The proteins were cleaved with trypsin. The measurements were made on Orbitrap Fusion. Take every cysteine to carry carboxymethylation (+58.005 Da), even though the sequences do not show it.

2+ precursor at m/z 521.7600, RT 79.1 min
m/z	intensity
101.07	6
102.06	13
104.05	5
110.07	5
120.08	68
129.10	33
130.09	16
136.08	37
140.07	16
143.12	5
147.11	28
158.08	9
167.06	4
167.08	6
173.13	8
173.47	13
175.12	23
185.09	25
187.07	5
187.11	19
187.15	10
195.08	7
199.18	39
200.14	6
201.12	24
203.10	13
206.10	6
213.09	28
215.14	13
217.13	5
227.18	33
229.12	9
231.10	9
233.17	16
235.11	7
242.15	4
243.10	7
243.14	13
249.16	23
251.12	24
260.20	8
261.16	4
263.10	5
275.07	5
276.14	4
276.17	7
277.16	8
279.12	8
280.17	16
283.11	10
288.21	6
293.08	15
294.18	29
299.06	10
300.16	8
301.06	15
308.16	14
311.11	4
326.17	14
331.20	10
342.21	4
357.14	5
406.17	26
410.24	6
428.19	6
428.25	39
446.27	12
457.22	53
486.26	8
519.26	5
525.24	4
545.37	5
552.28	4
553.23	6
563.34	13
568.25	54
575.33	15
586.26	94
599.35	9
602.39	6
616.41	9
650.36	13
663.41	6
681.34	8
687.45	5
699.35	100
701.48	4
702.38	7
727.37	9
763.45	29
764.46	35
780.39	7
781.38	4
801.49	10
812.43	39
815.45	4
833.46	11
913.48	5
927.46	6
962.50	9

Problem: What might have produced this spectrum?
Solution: ETLLEM(+31.99)FK (probable)

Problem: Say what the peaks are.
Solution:
102.06 → a1
104.05 → immonium M
120.08 → immonium F
129.10 → y1-H2O
130.09 → y1-NH3
147.11 → y1
203.10 → a2
213.09 → b2-H2O
231.10 → b2
276.17 → y2-H2O
277.16 → y2-NH3
294.18 → y2
326.17 → b3-H2O
406.17 → internal-LEM(+31.99)
457.22 → y3
519.26 → internal-LLEM(+31.99)
553.23 → internal-LEM(+31.99)F
568.25 → y4-H2O
586.26 → y4
681.34 → y5-H2O
699.35 → y5
812.43 → y6
913.48 → y7

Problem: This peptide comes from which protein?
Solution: threonine--tRNA ligase (TARS1, A0A8D1X1G7), residues 226 to 233; it is shared, with other genes numbering 10.

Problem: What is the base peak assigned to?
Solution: What appears at m/z 699.35 is y5, namely the last 5 residues (LEMFK), charge 1+.

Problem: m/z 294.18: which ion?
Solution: Peak at m/z 294.18, assigned y2: the last 2 residues (FK), charge 1+.

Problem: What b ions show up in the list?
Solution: b2.